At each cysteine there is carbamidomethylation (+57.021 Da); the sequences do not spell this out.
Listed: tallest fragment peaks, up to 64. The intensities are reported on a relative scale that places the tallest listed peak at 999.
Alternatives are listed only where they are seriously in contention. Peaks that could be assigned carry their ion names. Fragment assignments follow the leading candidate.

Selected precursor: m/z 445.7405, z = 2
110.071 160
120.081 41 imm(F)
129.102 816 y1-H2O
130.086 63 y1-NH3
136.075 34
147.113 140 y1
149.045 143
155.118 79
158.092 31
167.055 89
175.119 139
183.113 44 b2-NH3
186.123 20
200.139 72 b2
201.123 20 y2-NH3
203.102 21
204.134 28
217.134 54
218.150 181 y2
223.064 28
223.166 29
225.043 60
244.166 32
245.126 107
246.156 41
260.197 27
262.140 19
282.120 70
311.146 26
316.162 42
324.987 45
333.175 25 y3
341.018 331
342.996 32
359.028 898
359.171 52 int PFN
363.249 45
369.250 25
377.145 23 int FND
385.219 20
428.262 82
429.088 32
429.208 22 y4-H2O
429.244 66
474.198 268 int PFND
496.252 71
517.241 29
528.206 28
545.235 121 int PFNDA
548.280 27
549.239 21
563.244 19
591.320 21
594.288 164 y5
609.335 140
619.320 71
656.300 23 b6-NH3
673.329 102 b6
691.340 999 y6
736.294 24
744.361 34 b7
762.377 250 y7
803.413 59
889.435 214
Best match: KAPFNDAK
Confidence: 0.99
Mods: none | Error: +0.8 ppm | Explained intensity: 49% | Neutral mass: 889.466 Da | Cleavage: one end was not made by the enzyme

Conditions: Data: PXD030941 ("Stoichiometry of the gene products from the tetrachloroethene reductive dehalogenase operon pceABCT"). The proteins had been digested by trypsin. Spectra were acquired on Orbitrap Exploris 480.